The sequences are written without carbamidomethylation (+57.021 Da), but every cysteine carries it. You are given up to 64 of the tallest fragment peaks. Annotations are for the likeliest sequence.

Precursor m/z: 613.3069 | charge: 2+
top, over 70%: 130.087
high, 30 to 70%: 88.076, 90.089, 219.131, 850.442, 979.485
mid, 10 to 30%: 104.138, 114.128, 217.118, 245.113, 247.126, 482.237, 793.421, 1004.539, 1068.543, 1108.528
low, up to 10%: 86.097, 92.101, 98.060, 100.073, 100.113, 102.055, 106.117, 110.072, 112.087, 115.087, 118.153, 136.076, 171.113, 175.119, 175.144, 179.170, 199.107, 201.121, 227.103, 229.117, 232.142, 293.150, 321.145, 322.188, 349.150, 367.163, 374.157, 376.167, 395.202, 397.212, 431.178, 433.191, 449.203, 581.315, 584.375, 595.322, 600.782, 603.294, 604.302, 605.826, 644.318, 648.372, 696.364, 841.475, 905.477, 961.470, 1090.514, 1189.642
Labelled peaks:
y1-H2O 98.06
imm(E) 102.06
y2-H2O 227.10
y2 245.11
y3 374.16
y7^2 397.21
precursor-H2O^2 604.30
y6 696.36
y7 793.42
y8 850.44
y9-H2O 961.47
y9 979.49
y10-H2O 1108.53
Peptide: VFEGPPKPEEP
Match probability: 99%
Mods: none
Theoretical neutral mass: 1224.6027 Da
Precursor mass error: -2.8 ppm
Matched intensity: 27%
Source protein: Neutral cholesterol ester hydrolase 1 (NCEH1, Q6PIU2)
Taxon: Homo sapiens
Order taken from the database: V1-F2, P6-P8, E10-P11

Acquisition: Sample: Homo sapiens. Conditions of this sample: method: dimethyl labeling, forward. Fragmentation = HCD.